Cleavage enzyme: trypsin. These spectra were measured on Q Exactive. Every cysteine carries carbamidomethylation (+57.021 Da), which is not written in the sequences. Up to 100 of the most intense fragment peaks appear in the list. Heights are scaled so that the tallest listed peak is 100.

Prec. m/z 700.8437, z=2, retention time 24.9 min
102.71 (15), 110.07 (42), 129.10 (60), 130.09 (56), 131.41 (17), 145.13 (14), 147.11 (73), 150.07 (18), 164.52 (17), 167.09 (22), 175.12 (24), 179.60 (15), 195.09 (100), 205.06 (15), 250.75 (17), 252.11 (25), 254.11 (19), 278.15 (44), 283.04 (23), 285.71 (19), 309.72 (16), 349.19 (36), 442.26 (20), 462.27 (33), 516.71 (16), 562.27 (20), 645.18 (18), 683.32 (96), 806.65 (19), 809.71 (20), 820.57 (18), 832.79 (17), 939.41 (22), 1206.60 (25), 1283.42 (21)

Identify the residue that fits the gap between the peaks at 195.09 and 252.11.
Observed difference: 57.02. Matching residue: glycine (G). Residue mass: 57.02.

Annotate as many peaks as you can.
y1 +K = 147.11, y2 +M = 278.15, y3 +A = 349.19, y4 +I = 462.27, y11 = 1206.60, b2 +GH = 195.09, b3 +G = 252.11, b9 = 939.41, b11 2+ +IA = 562.27, y1-H2O = 129.10, y1-NH3 = 130.09, a2 = 167.09, H immonium = 110.07

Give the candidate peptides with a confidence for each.
GHGSKEDIDIAMK
Probability correct: 99%

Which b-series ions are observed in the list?
b2, b3, b9 and b11.

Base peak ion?
For m/z 195.09, the assignment is b2: the first 2 residues (GH), charge 1+.

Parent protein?
3-hydroxyacyl-CoA dehydrogenase (HADH, A0A671WSK9), residues 232 to 244.